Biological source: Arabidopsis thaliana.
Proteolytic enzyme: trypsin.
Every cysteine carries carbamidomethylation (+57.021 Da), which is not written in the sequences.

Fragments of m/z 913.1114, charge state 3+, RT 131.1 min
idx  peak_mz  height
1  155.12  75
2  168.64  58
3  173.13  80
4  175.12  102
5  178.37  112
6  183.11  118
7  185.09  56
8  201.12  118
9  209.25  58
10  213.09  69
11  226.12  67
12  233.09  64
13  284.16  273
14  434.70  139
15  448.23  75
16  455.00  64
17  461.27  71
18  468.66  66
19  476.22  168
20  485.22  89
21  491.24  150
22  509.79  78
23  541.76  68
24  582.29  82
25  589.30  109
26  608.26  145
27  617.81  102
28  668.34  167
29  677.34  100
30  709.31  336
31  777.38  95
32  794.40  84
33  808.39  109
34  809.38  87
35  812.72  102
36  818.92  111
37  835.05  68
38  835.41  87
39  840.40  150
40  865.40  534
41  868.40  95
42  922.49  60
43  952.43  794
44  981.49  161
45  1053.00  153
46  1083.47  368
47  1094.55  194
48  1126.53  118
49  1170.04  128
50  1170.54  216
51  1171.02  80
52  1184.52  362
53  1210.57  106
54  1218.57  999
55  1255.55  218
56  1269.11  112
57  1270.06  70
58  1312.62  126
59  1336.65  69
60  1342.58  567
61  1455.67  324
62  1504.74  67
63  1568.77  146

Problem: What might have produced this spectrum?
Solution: {"LSTPSFGDLNHLISATMSGVTCCLR": 0.99}

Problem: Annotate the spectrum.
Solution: y22(2+) at 1218.57 | y8 at 952.43 | y12 at 1342.58 | y7 at 865.40 | y9 at 1083.47 | y10 at 1184.52 | y5 at 709.31 | y13 at 1455.67 | b3-H2O at 284.16 | y11 at 1255.55 | y21(2+) isotope at 1170.54 | y19(2+) at 1053.00 | y14 at 1568.77 | y4 at 608.26 | y21(2+) at 1170.04 | y24(2+) at 1312.62 | b2-H2O at 183.11 | y20(2+) at 1126.53 | b2 at 201.12 | y23(2+) at 1269.11 | b16-H2O(2+) at 818.92 | y6 at 808.39 | y1 at 175.12 | y22(3+) at 812.72 | a2 at 173.13 | y3 at 448.23 | TM internal at 233.09 | PS internal at 185.09